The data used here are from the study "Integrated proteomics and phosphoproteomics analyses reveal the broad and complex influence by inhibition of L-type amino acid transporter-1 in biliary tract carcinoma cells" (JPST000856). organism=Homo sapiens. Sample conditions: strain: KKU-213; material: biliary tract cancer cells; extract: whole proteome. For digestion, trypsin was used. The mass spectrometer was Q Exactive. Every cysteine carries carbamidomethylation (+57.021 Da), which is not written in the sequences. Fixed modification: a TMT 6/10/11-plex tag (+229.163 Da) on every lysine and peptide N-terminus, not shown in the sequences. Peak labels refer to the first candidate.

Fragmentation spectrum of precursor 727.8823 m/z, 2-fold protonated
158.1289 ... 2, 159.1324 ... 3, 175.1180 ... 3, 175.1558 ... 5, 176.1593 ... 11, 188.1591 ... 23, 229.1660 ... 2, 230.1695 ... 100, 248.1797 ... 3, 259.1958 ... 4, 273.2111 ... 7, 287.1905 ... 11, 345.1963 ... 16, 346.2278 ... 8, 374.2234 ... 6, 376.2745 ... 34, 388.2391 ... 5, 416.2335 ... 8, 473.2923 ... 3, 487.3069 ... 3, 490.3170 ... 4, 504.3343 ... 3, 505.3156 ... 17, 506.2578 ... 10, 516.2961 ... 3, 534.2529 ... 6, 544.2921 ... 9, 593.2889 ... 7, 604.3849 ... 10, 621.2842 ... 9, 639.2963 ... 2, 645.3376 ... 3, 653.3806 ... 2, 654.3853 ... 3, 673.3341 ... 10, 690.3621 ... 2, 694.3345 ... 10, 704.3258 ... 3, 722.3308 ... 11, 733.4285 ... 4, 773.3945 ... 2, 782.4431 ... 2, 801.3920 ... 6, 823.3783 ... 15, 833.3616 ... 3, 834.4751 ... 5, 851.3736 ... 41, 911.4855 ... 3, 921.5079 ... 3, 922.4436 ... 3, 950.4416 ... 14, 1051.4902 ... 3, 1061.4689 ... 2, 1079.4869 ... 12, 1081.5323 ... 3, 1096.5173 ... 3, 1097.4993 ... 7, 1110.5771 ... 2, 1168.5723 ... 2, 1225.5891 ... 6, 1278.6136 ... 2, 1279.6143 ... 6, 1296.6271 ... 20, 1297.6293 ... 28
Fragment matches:
* 230.1695 = whole tag
* 259.1958 = a1
* 287.1905 = b1
* 346.2278 = a2
* 374.2234 = b2
* 376.2745 = y1
* 487.3069 = y2-H2O
* 505.3156 = y2
* 506.2578 = a3
* 534.2529 = b3
* 593.2889 = a4
* 604.3849 = y3
* 621.2842 = b4
* 694.3345 = a5
* 704.3258 = b5-H2O
* 722.3308 = b5
* 733.4285 = y4
* 823.3783 = a6
* 833.3616 = b6-H2O
* 834.4751 = y5
* 851.3736 = b6
* 921.5079 = y6
* 922.4436 = a7
* 950.4416 = b7
* 1051.4902 = a8
* 1061.4689 = b8-H2O
* 1079.4869 = b8
* 1081.5323 = y7
* 1168.5723 = y8
Candidate: GSCSTEVEK
Estimated confidence: 99%
Modifications: only the fixed ones
Monoisotopic mass: 1453.7488 Da
Precursor error: +0.8 ppm
Matched intensity: 62%
Cleavages seen: 8 of 8
Species: Homo sapiens
Residues the ladder does not order: none